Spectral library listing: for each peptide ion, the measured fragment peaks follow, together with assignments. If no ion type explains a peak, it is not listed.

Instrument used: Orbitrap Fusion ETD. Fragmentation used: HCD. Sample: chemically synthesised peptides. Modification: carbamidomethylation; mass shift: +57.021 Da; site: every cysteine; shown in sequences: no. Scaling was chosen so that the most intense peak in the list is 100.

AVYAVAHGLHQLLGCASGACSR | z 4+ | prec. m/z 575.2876
101.071 9 imm(Q)
110.071 11 imm(H)
133.043 12 imm(C(cam))
136.076 28 imm(Y)
143.118 54 a2
171.113 25 b2
175.119 10 y1
235.107 10 int YA
334.177 15 b3
405.213 10 b4
422.181 35 y3
493.217 24 y4
550.240 100 y5
630.845 50 b12²⁺
637.271 78 y6
687.386 20 b13²⁺
708.305 24 y7
715.898 32 b14²⁺
795.917 18 b15²⁺
796.418 22 b15²⁺+i
831.426 9 b16²⁺
831.927 11 b16²⁺+i
925.359 10 y9
How sure: 99%

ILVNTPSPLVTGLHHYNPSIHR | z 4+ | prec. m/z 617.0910
110.071 14 imm(H)
136.076 18 imm(Y)
175.118 10 y1
183.148 10 int PL-CO
188.102 10 int NT-CO
199.180 71 a2
211.144 13 int PL
214.118 26 int VN
216.097 31 int NT
227.175 60 b2
315.165 15 int VNT
512.254 12 y8²⁺
580.792 11 y9²⁺
580.981 61 y15³⁺
642.343 33 y17³⁺
665.842 28 y11²⁺
676.029 14 y18³⁺
716.365 81 y12²⁺
723.389 12 y6
765.899 61 y13²⁺
822.449 23 precursor³⁺
870.969 81 y15²⁺
886.452 19 y7
914.485 35 y16²⁺
963.010 100 y17²⁺
1013.538 16 y18²⁺
1023.511 23 y8
1070.549 11 y19²⁺
How sure: 99%

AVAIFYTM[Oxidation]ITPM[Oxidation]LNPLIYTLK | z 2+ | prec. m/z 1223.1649
171.113 14 b2
242.149 84 b3
327.239 29 a4
332.197 12 int AIF
355.233 33 b4
472.225 21 int PM[Oxidation]LN
502.300 15 b5
524.310 71 y4
637.384 16 y5
665.357 14 b6
748.399 11 b7-H2O
847.528 69 y7
848.518 13 y7+i
895.438 14 b8-H2O
913.452 13 b8
961.562 10 y8
1026.529 16 b9
1254.747 76 y11-CH4SO
1318.745 100 y11
1319.731 67 y11+i
1419.790 60 y12
How sure: 99%